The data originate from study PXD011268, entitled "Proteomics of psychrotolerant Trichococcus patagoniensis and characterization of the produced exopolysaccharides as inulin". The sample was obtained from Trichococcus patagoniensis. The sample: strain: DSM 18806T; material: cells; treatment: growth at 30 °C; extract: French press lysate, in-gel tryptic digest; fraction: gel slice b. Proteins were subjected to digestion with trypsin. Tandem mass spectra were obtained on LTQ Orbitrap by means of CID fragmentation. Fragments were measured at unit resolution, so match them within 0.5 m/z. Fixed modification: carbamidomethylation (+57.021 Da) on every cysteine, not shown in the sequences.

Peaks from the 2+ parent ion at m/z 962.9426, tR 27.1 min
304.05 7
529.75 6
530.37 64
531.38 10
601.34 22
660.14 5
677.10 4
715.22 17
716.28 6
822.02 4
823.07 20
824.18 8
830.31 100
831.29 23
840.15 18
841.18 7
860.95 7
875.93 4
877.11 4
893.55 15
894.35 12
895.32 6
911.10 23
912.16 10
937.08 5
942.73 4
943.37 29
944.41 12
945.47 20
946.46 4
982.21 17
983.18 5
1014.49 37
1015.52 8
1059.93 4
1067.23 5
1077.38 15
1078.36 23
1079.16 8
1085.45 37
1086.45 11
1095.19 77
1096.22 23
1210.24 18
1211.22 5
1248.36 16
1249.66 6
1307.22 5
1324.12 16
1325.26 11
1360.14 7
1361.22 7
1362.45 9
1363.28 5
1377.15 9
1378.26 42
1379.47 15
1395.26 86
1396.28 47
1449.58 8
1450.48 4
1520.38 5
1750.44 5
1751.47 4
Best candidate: GFAEASNYAAIDNAPEER (99%)
Molecular formula: C82H121N23O31
Precursor mass error: +5.6 ppm
Share of listed intensity explained: 80%
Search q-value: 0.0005
Protein's organism: Trichococcus patagoniensis
Matched peaks: 304.05 -> y2; 530.37 -> y4; 601.34 -> y5; 715.22 -> y6; 830.31 -> y7; 943.37 -> y8; 1014.49 -> y9; 1085.45 -> y10; 1248.36 -> y11; 1362.45 -> y12; 1449.58 -> y13; 1520.38 -> y14; 860.95 -> y16++; 677.10 -> b7; 840.15 -> b8; 911.10 -> b9; 982.21 -> b10; 1095.19 -> b11; 1210.24 -> b12; 1395.26 -> b14; 1750.44 -> b17; 660.14 -> b7-NH3; 822.02 -> b8-H2O; 823.07 -> b8-NH3; 1077.38 -> b11-H2O; 1078.36 -> b11-NH3; 1307.22 -> b13-NH3; 531.38 -> y4 isotope; 716.28 -> y6 isotope; 824.18 -> b8-NH3 isotope; 831.29 -> y7 isotope; 841.18 -> b8 isotope; 912.16 -> b9 isotope; 944.41 -> y8 isotope; 983.18 -> b10 isotope; 1015.52 -> y9 isotope; 1086.45 -> y10 isotope; 1096.22 -> b11 isotope; 1211.22 -> b12 isotope; 1363.28 -> y12 isotope; 1396.28 -> b14 isotope; 1450.48 -> y13 isotope; 1751.47 -> b17 isotope